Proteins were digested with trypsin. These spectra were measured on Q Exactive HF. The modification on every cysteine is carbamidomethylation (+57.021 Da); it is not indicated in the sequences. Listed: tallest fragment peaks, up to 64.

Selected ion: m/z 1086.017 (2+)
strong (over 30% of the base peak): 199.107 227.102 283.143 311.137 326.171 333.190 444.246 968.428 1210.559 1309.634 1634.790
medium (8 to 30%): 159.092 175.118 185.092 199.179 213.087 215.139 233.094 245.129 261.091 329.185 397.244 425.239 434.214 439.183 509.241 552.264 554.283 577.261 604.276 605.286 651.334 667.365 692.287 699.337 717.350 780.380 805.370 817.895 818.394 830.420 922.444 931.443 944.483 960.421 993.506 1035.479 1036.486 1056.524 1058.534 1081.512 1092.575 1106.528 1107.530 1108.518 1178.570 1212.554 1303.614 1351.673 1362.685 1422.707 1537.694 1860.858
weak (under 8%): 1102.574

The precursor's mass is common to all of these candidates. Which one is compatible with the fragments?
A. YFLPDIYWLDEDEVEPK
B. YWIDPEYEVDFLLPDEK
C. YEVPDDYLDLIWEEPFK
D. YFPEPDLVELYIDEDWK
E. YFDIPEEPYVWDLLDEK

It is D, YFPEPDLVELYIDEDWK.

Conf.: 99%
Labelled peaks: 333.190 is y2, 577.261 is y4, 692.287 is y5, 805.370 is y6, 968.428 is y7, 1081.512 is y8, 1210.559 is y9, 1309.634 is y10, 1422.707 is y11, 1634.790 is y13, 817.895 is y13 2+, 1860.858 is y15, 311.137 is b2, 283.143 is a2, 185.092 is int(PD-CO), 199.107 is int(PE-CO), 213.087 is int(PD), 227.102 is int(PE), 245.129 is int(FP), 326.171 is int(PDL), 425.239 is int(PDLV), 439.183 is int(PEPD), 552.264 is int(PEPDL), 554.283 is int(PDLVE), 651.334 is int(PEPDLV), 667.365 is int(PDLVEL), 159.092 is imm. W, 818.394 is y13 2+ 13C